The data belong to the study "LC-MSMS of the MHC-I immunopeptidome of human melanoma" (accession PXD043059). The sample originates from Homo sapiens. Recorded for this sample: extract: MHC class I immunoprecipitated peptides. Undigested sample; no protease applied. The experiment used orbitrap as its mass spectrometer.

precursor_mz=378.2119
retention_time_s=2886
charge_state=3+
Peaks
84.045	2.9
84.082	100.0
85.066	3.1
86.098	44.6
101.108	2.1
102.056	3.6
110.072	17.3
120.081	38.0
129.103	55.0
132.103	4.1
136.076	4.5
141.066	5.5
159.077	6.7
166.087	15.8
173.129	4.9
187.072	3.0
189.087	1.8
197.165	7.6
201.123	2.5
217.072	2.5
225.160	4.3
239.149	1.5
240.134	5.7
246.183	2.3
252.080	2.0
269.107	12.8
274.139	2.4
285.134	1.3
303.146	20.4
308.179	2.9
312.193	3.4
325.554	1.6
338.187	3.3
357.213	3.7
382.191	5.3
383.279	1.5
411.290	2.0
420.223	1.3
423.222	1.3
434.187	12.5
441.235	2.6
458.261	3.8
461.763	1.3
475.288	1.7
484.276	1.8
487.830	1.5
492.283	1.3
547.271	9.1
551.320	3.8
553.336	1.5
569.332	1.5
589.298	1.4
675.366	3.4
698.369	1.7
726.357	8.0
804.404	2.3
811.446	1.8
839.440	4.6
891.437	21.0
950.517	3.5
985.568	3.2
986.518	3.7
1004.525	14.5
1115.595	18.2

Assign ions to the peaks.
y1 (166.087) | y2 (303.146) | y3 (434.187) | y4 (547.271) | y4++ (274.139) | y5 (675.366) | y5++ (338.187) | y6 (804.404) | y7 (891.437) | y8 (1004.525) | b4 (458.261) | b8++ (484.276) | y2-H2O (285.134) | y8-H2O (986.518) | b2-NH3 (225.160) | b3-NH3 (312.193) | b4-NH3 (441.235) | b5-NH3 (569.332) | b8-NH3 (950.517) | a1 (101.108) | internal LS-CO (173.129) | internal LS (201.123) | internal MH (269.107) | internal IMH (382.191) | E-H2O immonium (84.045) | K-NH3 immonium (84.082) | L/I immonium (86.098) | E immonium (102.056) | H immonium (110.072) | F immonium (120.081)

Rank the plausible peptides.
  KLSEKIMHF (firm)